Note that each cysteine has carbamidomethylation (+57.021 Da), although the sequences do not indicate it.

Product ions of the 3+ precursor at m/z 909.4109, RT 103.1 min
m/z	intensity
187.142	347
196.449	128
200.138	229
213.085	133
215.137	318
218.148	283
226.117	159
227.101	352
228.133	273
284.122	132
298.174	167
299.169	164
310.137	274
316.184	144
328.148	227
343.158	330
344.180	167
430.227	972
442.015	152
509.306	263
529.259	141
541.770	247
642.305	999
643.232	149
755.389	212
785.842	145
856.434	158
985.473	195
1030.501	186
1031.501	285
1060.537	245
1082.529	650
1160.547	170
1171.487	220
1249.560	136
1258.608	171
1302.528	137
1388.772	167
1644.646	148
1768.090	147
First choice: INDPSDTKPEDWDMPETIPDPDAK (0.90)
Mods: none
Calculated mass: 2725.2065 Da
Precursor mass error: +1.6 ppm
Share of listed intensity explained: 67%
Bonds covered: 9 of 23
Source protein: Calreticulin (LOC115592024, A0A671Y4D4)
Residues: 226-249
Organism: Sparus aurata
Neutral mass: 2725.211 Da
Order not fixed by the main ion series: I1-N2, P4-M14, P19-D20, P21-D22, A23-K24
Peak labels:
187.142	347	int. TI-CO
196.449	128	unassigned
200.138	229	a2
213.085	133	int. DP
215.137	318	int. TI
218.148	283	y2
226.117	159	unassigned
227.101	352	int. PE
228.133	273	b2
284.122	132	int. PDA
298.174	167	unassigned
299.169	164	unassigned
310.137	274	int. PDP
316.184	144	unassigned
328.148	227	int. PET
343.158	330	b3
344.180	167	int. ETI
430.227	972	y4
442.015	152	unassigned
509.306	263	unassigned
529.259	141	int. PSDTK
541.770	247	y10^2
642.305	999	y6
643.232	149	int. PEDWD
755.389	212	y7
785.842	145	unassigned
856.434	158	y8
985.473	195	y9
1030.501	186	unassigned
1031.501	285	unassigned
1060.537	245	unassigned
1082.529	650	y10
1160.547	170	unassigned
1171.487	220	unassigned
1249.560	136	unassigned
1258.608	171	unassigned
1302.528	137	unassigned
1388.772	167	unassigned
1644.646	148	unassigned
1768.090	147	unassigned

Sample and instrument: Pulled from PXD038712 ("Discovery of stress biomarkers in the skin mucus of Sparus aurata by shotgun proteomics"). organism=Sparus aurata. The sample: material: skin mucus; treatment: hypoxia. Digest: trypsin. The mass spectrometer was Q Exactive.